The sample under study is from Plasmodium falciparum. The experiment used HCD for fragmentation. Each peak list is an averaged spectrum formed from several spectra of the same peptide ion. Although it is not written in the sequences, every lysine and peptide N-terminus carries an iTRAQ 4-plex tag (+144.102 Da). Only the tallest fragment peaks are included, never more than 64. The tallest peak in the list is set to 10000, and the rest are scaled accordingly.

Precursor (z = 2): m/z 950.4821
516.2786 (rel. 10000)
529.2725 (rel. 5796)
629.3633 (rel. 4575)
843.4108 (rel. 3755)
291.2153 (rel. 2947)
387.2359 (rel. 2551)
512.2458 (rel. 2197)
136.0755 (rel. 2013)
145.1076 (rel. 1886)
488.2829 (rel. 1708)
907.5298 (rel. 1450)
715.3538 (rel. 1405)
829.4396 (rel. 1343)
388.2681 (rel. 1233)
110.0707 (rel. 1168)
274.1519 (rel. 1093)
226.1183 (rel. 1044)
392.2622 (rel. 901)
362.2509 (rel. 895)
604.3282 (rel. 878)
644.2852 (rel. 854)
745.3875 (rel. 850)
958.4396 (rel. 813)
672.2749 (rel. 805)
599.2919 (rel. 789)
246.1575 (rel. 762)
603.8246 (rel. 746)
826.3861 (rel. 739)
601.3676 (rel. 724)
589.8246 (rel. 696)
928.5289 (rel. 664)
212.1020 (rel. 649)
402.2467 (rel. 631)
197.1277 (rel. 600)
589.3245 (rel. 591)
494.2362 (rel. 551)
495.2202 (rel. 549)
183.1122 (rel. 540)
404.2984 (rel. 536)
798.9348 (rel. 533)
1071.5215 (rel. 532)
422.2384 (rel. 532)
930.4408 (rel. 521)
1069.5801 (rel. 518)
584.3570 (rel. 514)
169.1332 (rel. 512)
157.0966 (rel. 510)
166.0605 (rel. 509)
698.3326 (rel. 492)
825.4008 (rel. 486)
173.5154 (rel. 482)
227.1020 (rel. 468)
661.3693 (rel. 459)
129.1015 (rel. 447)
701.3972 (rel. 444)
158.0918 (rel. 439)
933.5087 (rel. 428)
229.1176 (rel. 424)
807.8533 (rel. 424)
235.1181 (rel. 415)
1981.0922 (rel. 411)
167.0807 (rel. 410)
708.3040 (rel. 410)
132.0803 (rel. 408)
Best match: ELELAELDQWPQER (99%)
Calculated mass: 1898.9496 Da | Bonds covered: 9 of 13 | Residues the ladder does not order: A5-E6, P11-R14
What each peak is: 516.2786 [b3]; 529.2725 [y4]; 629.3633 [b4]; 843.4108 [y6]; 387.2359 [b2]; 512.2458 [y4-NH3]; 145.1076 [cleaved tag]; 488.2829 [a3]; 715.3538 [y5]; 829.4396 [b6]; 274.1519 [b1]; 226.1183 [int. PQ]; 958.4396 [y7]; 246.1575 [a1]; 826.3861 [y6-NH3]; 601.3676 [a4]; 1071.5215 [y8]; 698.3326 [y5-NH3]; 825.4008 [y6-H2O]; 158.0918 [y1-NH3]; 229.1176 [int. LD]